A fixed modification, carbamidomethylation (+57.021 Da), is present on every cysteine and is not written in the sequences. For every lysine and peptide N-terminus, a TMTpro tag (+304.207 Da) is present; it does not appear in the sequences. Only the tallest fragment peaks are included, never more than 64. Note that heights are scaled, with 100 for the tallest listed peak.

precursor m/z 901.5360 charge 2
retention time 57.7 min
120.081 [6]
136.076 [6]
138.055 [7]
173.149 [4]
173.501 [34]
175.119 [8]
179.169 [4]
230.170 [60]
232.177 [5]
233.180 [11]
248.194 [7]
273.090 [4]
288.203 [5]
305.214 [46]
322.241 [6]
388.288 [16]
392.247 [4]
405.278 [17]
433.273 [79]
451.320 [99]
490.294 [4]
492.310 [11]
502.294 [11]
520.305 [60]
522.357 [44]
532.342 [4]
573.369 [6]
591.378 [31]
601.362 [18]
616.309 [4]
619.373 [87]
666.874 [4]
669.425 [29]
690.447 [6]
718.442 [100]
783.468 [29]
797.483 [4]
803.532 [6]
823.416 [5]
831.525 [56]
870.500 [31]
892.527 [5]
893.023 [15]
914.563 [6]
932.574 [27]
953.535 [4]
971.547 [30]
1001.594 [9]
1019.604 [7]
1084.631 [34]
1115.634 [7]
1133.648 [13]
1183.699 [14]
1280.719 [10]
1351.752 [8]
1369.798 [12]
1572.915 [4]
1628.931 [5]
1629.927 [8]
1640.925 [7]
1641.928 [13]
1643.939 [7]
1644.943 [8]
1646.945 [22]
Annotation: 451.320 y1 +K, 522.357 y2 +A, 669.425 y3 +F, 783.468 y4 +N, 870.500 y5 +S, 971.547 y6 +T, 1084.631 y7 +L, 1183.699 y8 +V, 1369.798 y10 +SV, 433.273 b1 +Q, 520.305 b2 +S, 619.373 b3 +V, 718.442 b4 +V, 831.525 b5 +L, 932.574 b6 +T, 1019.604 b7 +S, 1133.648 b8 +N, 1280.719 b9 +F, 1351.752 b10 +A, 953.535 y6-H2O, 502.294 b2-H2O, 601.362 b3-H2O, 914.563 b6-H2O, 1001.594 b7-H2O, 1115.634 b8-H2O, 405.278 a1, 492.310 a2, 591.378 a3, 690.447 a4, 803.532 a5, 892.527 precursor-H2O++, 893.023 precursor-NH3++, 120.081 imm(F), 305.214 cleaved tag
Sequences that fit: {"QSVVLTSNFAK": "almost certain"}
Formula: C69[13C]14H138N16[15N]4O23; Precursor error: -1.1 ppm; Matched intensity: 77%; Bonds covered: 10 of 10; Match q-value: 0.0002; Taxon: Rattus norvegicus; Precursor neutral mass: 1801.057 Da

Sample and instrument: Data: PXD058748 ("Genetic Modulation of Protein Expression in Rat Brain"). Sample origin: Rattus norvegicus. The sample: material: whole brain. The proteins had been digested by trypsin. Spectra were recorded on Orbitrap Fusion using HCD fragmentation.